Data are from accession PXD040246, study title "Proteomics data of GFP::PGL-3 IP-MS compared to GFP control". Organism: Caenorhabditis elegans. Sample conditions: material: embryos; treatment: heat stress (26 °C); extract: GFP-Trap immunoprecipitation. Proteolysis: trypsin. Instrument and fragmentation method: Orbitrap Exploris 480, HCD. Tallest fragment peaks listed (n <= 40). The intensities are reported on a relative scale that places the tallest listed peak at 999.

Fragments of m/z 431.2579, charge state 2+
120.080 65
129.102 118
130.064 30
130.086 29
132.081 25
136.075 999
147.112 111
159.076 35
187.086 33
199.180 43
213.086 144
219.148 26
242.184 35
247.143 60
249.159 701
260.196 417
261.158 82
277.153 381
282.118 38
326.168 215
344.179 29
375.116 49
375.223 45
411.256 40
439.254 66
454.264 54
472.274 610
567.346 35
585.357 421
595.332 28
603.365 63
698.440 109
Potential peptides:
1) YLIPDLK	confident, 99%
Modified residues: none
Precursor error: +0.6 ppm
Share of listed intensity explained: 87%
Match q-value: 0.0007
Source protein: V-type proton ATPase subunit C (vha-11, Q9XXU9)
Protein positions: 40-46
Protein's organism: Caenorhabditis elegans
Order not fixed by the main ion series: none
Assignments: 136.075 is Y immonium | 249.159 is a2 | 472.274 is y4 | 585.357 is y5 | 260.196 is y2 | 277.153 is b2 | 326.168 is internal-IPD | 213.086 is internal-PD | 129.102 is y1-H2O | 147.112 is y1 | 698.440 is y6 | 439.254 is internal-LIPD | 454.264 is y4-H2O | 375.223 is y3 | 242.184 is y2-H2O | 567.346 is y5-H2O | 130.086 is y1-NH3